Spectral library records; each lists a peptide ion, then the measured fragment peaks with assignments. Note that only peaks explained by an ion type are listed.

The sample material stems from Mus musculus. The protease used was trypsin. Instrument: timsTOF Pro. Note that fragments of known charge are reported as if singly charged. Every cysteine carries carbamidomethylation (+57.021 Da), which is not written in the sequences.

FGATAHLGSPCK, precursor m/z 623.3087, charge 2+
276.1322; 0.02 (b3)
289.1302; 0.02 (y2-H2O)
399.6991; 0.03 (y7 2+)
404.1941; 0.08 (y3)
485.7446; 0.02 (y9 2+)
548.2455; 0.09 (y5)
585.2757; 0.07 (b6)
661.3329; 0.05 (y6)
670.3652; 0.03 (a7)
698.3600; 0.10 (b7)
755.3889; 0.05 (b8)
798.3905; 0.20 (y7)
842.4118; 0.07 (b9)
869.4275; 0.08 (y8)
970.4761; 0.03 (y9)
1041.5107; 0.12 (y10)
1098.5342; 0.18 (y11)
1099.5028; 0.03 (b11)
1245.6013; 1.00 (parent)
Estimated probability: 0.99